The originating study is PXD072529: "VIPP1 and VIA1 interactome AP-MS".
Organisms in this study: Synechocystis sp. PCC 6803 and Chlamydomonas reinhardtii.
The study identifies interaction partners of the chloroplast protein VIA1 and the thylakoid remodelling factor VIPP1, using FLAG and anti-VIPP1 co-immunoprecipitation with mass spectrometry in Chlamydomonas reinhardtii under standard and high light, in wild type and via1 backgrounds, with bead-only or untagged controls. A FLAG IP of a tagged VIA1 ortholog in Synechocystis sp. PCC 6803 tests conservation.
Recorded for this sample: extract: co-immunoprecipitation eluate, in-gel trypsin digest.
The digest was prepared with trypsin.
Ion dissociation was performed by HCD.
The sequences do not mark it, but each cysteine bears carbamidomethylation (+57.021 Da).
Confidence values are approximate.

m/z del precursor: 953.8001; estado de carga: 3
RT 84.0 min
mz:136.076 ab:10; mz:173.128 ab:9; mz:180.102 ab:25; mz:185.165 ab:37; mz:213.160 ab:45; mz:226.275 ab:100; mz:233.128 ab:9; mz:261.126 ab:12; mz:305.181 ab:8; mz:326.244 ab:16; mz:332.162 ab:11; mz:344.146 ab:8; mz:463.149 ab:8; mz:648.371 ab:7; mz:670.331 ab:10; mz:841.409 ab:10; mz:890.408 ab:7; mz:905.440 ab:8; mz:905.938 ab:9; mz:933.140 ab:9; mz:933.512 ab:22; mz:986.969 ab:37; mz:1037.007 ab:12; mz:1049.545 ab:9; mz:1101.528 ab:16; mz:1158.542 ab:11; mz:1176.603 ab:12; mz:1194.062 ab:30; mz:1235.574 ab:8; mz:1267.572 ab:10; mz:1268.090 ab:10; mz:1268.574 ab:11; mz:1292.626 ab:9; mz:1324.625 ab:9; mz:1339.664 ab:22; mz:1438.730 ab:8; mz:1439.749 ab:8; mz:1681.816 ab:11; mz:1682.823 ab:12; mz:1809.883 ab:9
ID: IVLM[Oxidation]ADEVYQENVYQDERPFVSAK
Confidence in the match: 99%
Modified residues: oxidation on M4
Chemical formula: C127H195N31O42S
Mass error: -0.4 ppm
Share of listed intensity explained: 62%
Bond coverage: 13 of 23
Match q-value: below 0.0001
Fragment annotation:
mz:136.076 ab:10 imm. Y; mz:173.128 ab:9 ?; mz:180.102 ab:25 ?; mz:185.165 ab:37 a2; mz:213.160 ab:45 b2; mz:226.275 ab:100 ?; mz:233.128 ab:9 ?; mz:261.126 ab:12 LM[Oxidation] internal; mz:305.181 ab:8 y3; mz:326.244 ab:16 b3; mz:332.162 ab:11 LM[Oxidation]A internal; mz:344.146 ab:8 DEV internal; mz:463.149 ab:8 M[Oxidation]ADE internal; mz:648.371 ab:7 y6; mz:670.331 ab:10 y11^2; mz:841.409 ab:10 y14^2; mz:890.408 ab:7 ?; mz:905.440 ab:8 y15^2; mz:905.938 ab:9 y15^2 13C; mz:933.140 ab:9 ?; mz:933.512 ab:22 y8; mz:986.969 ab:37 y16^2; mz:1037.007 ab:12 ?; mz:1049.545 ab:9 ?; mz:1101.528 ab:16 ?; mz:1158.542 ab:11 y19^2; mz:1176.603 ab:12 y10; mz:1194.062 ab:30 y20^2; mz:1235.574 ab:8 y21-CH4SO^2; mz:1267.572 ab:10 y21^2; mz:1268.090 ab:10 ?; mz:1268.574 ab:11 ?; mz:1292.626 ab:9 ?; mz:1324.625 ab:9 ?; mz:1339.664 ab:22 y11; mz:1438.730 ab:8 y12; mz:1439.749 ab:8 ?; mz:1681.816 ab:11 y14; mz:1682.823 ab:12 y14 13C; mz:1809.883 ab:9 y15